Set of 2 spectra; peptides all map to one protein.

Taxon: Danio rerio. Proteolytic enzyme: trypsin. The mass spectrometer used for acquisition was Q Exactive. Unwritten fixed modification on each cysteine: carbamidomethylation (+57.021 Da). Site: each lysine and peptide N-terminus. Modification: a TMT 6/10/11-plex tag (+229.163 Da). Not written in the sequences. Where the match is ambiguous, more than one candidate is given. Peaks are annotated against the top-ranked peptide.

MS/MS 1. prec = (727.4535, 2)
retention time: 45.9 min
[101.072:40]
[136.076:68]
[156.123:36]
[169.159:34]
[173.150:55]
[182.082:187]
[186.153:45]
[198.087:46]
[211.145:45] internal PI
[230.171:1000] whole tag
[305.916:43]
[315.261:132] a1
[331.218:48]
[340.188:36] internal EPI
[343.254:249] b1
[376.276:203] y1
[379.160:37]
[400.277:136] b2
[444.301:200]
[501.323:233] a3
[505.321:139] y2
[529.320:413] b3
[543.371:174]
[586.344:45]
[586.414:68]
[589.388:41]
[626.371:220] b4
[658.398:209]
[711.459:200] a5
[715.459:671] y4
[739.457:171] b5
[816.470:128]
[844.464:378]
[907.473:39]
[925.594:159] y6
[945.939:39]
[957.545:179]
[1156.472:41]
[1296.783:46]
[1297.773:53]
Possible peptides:
- LGEPIPIEK - 0.99

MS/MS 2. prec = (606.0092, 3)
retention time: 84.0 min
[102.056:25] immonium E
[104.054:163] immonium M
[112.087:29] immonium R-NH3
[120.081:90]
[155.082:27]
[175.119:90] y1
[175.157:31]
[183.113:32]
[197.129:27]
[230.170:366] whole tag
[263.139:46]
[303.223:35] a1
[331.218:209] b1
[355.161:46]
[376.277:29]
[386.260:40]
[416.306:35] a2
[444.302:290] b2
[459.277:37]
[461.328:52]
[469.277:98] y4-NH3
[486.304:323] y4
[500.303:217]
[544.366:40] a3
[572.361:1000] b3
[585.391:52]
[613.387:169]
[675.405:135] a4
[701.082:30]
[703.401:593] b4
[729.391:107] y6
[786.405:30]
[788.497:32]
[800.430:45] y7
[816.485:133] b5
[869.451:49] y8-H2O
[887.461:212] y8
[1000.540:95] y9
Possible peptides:
- TLQMLLSANEPTLR - 0.99

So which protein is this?
Fumarylacetoacetase isoform X1 (fah, A0AC58FY41).

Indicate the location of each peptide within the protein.
TLQMLLSANEPTLR (85-98), LGEPIPIEK (213-221).

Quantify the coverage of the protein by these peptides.
Of 419 residues, they cover 23 (5%).